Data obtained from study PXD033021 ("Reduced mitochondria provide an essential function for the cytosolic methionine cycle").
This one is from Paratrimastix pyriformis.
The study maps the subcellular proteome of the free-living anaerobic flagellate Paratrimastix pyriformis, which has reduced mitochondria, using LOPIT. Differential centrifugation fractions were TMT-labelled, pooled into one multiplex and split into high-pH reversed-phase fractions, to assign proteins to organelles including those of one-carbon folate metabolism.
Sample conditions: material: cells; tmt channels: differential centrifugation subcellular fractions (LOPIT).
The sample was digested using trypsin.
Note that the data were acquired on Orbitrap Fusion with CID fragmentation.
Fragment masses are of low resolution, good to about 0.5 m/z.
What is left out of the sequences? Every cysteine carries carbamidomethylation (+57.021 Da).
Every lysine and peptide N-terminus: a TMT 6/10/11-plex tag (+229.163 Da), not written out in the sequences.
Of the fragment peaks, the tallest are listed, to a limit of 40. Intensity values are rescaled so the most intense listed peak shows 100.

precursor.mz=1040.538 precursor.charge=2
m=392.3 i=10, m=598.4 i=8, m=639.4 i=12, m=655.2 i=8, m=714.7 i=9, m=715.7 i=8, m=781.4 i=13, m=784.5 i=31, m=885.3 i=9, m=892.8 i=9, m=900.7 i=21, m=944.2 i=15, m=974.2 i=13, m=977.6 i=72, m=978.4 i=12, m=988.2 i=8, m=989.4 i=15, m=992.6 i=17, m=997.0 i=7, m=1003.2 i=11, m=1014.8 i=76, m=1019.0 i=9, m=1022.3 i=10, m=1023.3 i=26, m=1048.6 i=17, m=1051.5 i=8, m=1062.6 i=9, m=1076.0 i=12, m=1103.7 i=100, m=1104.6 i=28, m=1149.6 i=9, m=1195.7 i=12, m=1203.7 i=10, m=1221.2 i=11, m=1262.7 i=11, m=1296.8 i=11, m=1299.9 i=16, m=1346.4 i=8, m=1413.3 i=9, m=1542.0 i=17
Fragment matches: y6 at 781.4; y8 +PV at 977.6; y9 +A at 1048.6; y10 +F at 1195.7; y11 +T at 1296.8; b6 at 784.5; b9 +TFA at 1103.7; b11 +PV at 1299.9; b13 +LE at 1542.0; y3-H2O at 392.3; b8-H2O at 1014.8; y8 iso1 at 978.4; b9 iso1 at 1104.6
Ranked matches:
- AALLGETFAPVLEEEFD (confidence 99%)
PTMs: only the fixed ones
Chemical formula: C93[13C]4H147N18[15N]O31
Monoisotopic mass: 2079.0615 Da
Share of listed intensity explained: 58%
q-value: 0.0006
Source protein: tRNAHis guanylyltransferase (PAPYR_2326, A0ABQ8UR26)
Protein positions: 322-338
Organism: Paratrimastix pyriformis